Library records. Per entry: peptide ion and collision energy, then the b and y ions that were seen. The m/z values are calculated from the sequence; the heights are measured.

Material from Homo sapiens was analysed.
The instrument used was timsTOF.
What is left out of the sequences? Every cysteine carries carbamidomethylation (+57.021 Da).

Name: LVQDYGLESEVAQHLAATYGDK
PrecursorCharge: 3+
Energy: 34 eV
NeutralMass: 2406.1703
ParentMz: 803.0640
peaks:
  213.160: 30  # b2
  319.161: 25  # y3
  341.218: 93  # b3
  456.245: 36  # b4
  482.225: 31  # y4
  488.248: 39  # y9++
  552.278: 44  # y10++
  583.272: 35  # y5
  587.796: 36  # y11++
  619.309: 37  # b5
  637.330: 67  # y12++
  654.309: 27  # y6
  676.330: 20  # b6
  701.852: 47  # y13++
  725.346: 39  # y7
  745.368: 45  # y14++
  789.414: 35  # b7
  809.889: 34  # y15++
  838.430: 13  # y8
  866.431: 52  # y16++
  877.441: 40  # b16++
  894.942: 98  # y17++
  912.960: 19  # b17++
  918.457: 28  # b8
  963.484: 15  # b18++
  975.489: 13  # y9
  976.473: 44  # y18++
  1005.489: 9  # b9
  1033.987: 56  # y19++
  1098.016: 100  # y20++
  1103.548: 21  # y10
  1147.550: 63  # y21++
  1174.585: 22  # y11
  1273.654: 17  # y12

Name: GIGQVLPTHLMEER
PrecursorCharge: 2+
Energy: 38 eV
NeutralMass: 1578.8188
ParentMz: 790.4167
peaks:
  433.204: 52  # y3
  455.261: 42  # b5
  564.245: 20  # y4
  568.345: 51  # b6
  677.329: 37  # y5
  766.446: 59  # b8
  814.388: 34  # y6
  903.505: 43  # b9
  915.435: 30  # y7
  1012.488: 100  # y8
  1125.572: 26  # y9
  1147.629: 17  # b11
  1224.641: 13  # y10

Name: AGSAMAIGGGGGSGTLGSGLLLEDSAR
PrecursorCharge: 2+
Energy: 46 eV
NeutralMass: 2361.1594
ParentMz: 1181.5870
peaks:
  246.156: 75  # y2
  333.188: 84  # y3
  448.215: 37  # y4
  489.213: 71  # b6
  577.258: 45  # y5
  602.297: 59  # b7
  716.340: 63  # b9
  773.361: 100  # b10
  803.426: 61  # y7
  973.531: 62  # y9
  1060.563: 46  # y10
  1117.585: 37  # y11
  1245.589: 50  # b16
  1302.611: 33  # b17
  1388.738: 32  # y14
  1389.643: 22  # b18

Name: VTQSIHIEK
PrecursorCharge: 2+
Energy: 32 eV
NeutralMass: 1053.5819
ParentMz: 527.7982
peaks:
  389.239: 46  # y3
  416.214: 35  # b4
  526.298: 75  # y4
  639.382: 55  # y5
  666.357: 56  # b6
  726.414: 87  # y6
  854.473: 100  # y7
  908.484: 71  # b8
  955.521: 38  # y8

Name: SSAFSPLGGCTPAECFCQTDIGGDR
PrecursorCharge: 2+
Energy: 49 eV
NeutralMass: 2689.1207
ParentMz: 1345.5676
peaks:
  404.189: 92  # y4
  517.273: 100  # y5
  577.262: 58  # b6
  964.419: 66  # b10
  1021.437: 70  # y9
  1625.668: 32  # y14

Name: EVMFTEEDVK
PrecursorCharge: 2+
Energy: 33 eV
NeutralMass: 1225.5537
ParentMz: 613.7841
peaks:
  229.118: 20  # b2
  246.181: 18  # y2
  360.159: 16  # b3
  361.208: 11  # y3
  490.251: 14  # y4
  619.293: 17  # y5
  720.341: 100  # y6
  866.360: 5  # b7
  867.409: 36  # y7
  981.387: 8  # b8
  998.450: 29  # y8
  1097.518: 6  # y9

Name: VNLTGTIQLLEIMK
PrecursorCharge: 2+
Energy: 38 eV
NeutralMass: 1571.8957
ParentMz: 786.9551
peaks:
  214.119: 32  # b2
  278.153: 56  # y2
  327.203: 64  # b3
  391.237: 52  # y3
  428.250: 46  # b4
  485.272: 57  # b5
  520.280: 58  # y4
  586.320: 38  # b6
  633.364: 34  # y5
  699.404: 42  # b7
  746.448: 100  # y6
  827.462: 48  # b8
  874.507: 96  # y7
  940.546: 27  # b9
  987.591: 79  # y8
  1088.638: 36  # y9
  1145.660: 87  # y10
  1182.673: 28  # b11
  1246.708: 47  # y11
  1359.792: 18  # y12

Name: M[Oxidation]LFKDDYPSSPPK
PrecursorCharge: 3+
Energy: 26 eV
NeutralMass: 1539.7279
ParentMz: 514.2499
peaks:
  244.166: 39  # y2
  258.145: 40  # y5++
  261.127: 41  # b2
  306.671: 62  # y6++
  341.218: 32  # y3
  408.195: 25  # b3
  428.250: 34  # y4
  465.207: 65  # b7++
  515.282: 44  # y5
  536.290: 33  # b4
  567.277: 60  # y10++
  612.335: 100  # y6
  640.812: 66  # y11++
  649.292: 46  # b11++
  651.317: 33  # b5
  697.354: 30  # y12++
  766.344: 52  # b6
  775.398: 27  # y7
  929.407: 18  # b7

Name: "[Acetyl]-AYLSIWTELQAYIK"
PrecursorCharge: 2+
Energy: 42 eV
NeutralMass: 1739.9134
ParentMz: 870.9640
peaks:
  277.118: 48  # b2
  390.202: 100  # b3
  423.260: 46  # y3
  477.234: 98  # b4
  494.297: 52  # y4
  590.318: 82  # b5
  622.356: 29  # y5
  735.440: 57  # y6
  776.398: 35  # b6
  864.483: 49  # y7
  877.445: 31  # b7
  965.530: 56  # y8
  1006.488: 30  # b8
  1151.609: 25  # y9
  1247.631: 80  # b10
  1264.694: 91  # y10
  1351.726: 63  # y11
  1464.810: 48  # y12

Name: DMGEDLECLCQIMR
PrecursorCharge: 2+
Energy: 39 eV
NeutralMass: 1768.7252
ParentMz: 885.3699
peaks:
  247.075: 23  # b2
  304.096: 33  # b3
  306.159: 57  # y2
  419.243: 96  # y3
  433.139: 39  # b4
  547.302: 52  # y4
  548.166: 41  # b5
  661.250: 52  # b6
  707.333: 100  # y5
  790.292: 28  # b7
  820.417: 63  # y6
  950.323: 20  # b8
  980.447: 88  # y7
  1063.407: 23  # b9
  1109.490: 96  # y8
  1222.574: 19  # y9
  1223.438: 10  # b10
  1337.601: 7  # y10
  1351.496: 15  # b11
  1464.580: 5  # b12
  1466.644: 9  # y11
  1523.665: 8  # y12
  1595.621: 12  # b13

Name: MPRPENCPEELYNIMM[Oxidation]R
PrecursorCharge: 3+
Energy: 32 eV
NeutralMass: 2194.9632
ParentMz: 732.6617
peaks:
  227.101: 38  # y3++
  385.202: 41  # b3
  443.189: 50  # b7++
  453.195: 57  # y3
  482.254: 72  # b4
  491.715: 46  # b8++
  556.237: 36  # b9++
  566.279: 73  # y4
  611.297: 37  # b5
  620.758: 99  # b10++
  656.307: 69  # y10++
  677.300: 41  # b11++
  680.322: 100  # y5
  725.340: 20  # b6
  736.323: 85  # y11++
  758.832: 47  # b12++
  815.853: 39  # b13++
  843.385: 28  # y6
  885.371: 33  # b7
  937.915: 44  # b15++
  956.469: 40  # y7
  984.442: 16  # y15++
  1032.969: 25  # y16++
  1085.512: 22  # y8
  1111.466: 16  # b9
  1214.554: 15  # y9
  1240.509: 16  # b10
  1311.607: 22  # y10
  1353.593: 40  # b11

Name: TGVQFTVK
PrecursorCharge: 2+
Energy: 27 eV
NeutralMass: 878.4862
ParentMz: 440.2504
peaks:
  246.181: 100  # y2
  347.229: 41  # y3
  494.297: 38  # y4
  533.272: 39  # b5
  622.356: 25  # y5
  721.424: 51  # y6
  778.446: 28  # y7

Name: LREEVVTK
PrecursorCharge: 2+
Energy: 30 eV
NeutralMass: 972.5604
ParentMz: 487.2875
peaks:
  248.160: 22  # y2
  270.192: 7  # b2
  347.229: 13  # y3
  399.235: 3  # b3
  446.297: 9  # y4
  528.278: 68  # b4
  575.340: 9  # y5
  627.346: 99  # b5
  704.383: 8  # y6
  726.414: 100  # b6
  827.462: 22  # b7

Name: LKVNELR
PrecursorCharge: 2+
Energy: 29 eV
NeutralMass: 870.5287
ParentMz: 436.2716
peaks:
  242.186: 70  # b2
  288.203: 33  # y2
  341.255: 41  # b3
  417.246: 38  # y3
  531.289: 45  # y4
  630.357: 100  # y5
  758.452: 22  # y6